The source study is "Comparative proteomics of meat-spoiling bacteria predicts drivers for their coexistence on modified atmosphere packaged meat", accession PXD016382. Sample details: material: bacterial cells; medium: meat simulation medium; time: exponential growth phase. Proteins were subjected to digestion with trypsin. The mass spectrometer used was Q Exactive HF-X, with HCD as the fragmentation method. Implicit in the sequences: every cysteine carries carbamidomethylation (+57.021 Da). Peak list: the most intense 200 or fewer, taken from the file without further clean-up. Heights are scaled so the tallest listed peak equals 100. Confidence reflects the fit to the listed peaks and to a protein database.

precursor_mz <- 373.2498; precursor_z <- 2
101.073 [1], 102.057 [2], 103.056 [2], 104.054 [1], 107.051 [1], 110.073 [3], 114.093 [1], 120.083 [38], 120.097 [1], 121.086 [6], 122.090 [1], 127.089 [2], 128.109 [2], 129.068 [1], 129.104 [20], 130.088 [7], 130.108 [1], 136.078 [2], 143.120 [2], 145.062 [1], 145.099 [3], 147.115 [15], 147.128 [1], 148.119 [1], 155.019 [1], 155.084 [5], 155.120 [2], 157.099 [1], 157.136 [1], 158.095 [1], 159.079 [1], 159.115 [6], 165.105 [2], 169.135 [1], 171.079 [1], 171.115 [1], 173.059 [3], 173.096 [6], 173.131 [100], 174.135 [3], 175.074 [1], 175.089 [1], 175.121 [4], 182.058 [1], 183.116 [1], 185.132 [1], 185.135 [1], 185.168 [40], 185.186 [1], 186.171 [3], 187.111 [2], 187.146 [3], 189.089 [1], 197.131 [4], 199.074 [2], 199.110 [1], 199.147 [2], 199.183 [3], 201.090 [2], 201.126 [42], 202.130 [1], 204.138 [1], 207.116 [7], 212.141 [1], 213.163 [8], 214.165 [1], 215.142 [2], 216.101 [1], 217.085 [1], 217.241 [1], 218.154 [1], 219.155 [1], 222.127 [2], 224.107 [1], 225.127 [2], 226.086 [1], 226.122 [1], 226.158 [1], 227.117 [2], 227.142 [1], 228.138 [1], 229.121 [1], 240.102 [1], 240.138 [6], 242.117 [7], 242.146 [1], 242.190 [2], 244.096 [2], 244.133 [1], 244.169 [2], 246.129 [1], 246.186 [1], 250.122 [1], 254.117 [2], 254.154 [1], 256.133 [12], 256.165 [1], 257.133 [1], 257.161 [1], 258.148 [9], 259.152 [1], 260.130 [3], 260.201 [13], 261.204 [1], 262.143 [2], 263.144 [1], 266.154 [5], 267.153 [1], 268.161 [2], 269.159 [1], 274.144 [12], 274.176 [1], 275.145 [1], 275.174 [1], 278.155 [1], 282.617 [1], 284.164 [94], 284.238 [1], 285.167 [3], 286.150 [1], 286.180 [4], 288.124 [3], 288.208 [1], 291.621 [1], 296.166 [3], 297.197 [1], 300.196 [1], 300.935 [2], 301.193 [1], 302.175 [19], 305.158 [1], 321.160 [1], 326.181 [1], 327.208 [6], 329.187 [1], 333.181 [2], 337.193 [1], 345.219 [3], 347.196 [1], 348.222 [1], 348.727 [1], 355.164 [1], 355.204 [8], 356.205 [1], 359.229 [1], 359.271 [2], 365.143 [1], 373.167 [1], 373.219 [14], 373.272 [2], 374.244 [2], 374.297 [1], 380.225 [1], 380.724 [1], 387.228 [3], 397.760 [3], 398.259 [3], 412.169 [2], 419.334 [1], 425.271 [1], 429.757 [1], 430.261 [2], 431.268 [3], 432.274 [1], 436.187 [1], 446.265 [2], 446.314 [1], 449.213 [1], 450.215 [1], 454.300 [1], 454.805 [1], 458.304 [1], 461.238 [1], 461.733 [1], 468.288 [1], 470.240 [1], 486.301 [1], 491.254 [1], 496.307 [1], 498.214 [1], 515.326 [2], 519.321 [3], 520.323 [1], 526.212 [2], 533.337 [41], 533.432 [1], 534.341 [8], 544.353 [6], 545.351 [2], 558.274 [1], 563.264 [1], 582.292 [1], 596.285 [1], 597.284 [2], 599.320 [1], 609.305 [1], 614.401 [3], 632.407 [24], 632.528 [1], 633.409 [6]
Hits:
  IVSSVIK (confidence 0.98)
Chemical formula: C34H64N8O10 | Calculated mass: 744.4745 Da | Bonds covered: 6 of 6
Labelled peaks: [(129.104, "y(1)-H2O"), (130.088, "y(1)-NH3"), (130.108, "y(1)-H2O isotope"), (147.115, "y(1)"), (148.119, "y(1) isotope"), (185.168, "a(2)"), (186.171, "a(2) isotope"), (213.163, "b(2)"), (214.165, "b(2) isotope"), (215.142, "y(4)-NH3 2+"), (242.190, "y(2)-H2O"), (256.133, "VSS-H2O internal"), (260.201, "y(2)"), (261.204, "y(2) isotope"), (274.144, "VSS internal"), (275.145, "VSS internal isotope"), (300.196, "b(3)"), (359.271, "y(3)"), (387.228, "b(4)"), (458.304, "a(5)"), (468.288, "b(5)-H2O"), (486.301, "b(5)"), (515.326, "y(5)-H2O"), (533.337, "y(5)"), (534.341, "y(5) isotope"), (614.401, "y(6)-H2O"), (632.407, "y(6)"), (633.409, "y(6) isotope")]